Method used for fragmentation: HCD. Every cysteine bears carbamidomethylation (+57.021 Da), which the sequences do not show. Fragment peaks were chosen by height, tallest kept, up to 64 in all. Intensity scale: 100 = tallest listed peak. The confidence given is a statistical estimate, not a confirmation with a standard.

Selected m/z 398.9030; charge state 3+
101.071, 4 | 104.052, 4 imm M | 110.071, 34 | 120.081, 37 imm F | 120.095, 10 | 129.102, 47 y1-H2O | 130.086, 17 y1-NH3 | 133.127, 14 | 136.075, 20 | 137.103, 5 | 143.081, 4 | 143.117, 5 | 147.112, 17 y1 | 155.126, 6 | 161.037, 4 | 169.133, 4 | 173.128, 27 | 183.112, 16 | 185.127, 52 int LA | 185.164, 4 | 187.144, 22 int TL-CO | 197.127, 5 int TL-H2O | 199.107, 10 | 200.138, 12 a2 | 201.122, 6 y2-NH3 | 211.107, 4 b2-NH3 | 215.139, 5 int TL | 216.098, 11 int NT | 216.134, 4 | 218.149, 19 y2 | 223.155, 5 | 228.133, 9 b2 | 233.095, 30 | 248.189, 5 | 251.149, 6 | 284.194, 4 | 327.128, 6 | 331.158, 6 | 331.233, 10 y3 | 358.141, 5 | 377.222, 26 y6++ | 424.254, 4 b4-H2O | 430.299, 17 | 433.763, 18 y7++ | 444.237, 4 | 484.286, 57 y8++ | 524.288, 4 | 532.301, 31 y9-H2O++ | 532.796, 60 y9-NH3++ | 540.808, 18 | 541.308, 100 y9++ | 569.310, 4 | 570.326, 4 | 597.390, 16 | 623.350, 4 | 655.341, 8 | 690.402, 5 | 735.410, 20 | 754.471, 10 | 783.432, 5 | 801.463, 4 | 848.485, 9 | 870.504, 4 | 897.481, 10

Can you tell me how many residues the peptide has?
The peptide has 10 residues.

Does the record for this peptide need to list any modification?
Yes, it carries oxidation on M5.

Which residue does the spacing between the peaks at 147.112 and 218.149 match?
The gap comes to 71.037. The residue that fits is alanine (A), residue mass 71.037.

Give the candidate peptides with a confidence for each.
LNTLM[Oxidation]FKLAK (90%)

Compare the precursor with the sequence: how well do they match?
That is an error of +2.5 ppm, since the calculated m/z is 398.9020.

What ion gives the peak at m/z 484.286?
What appears at m/z 484.286 is y8++, namely the last 8 residues (TLMFKLAK), charge 2+.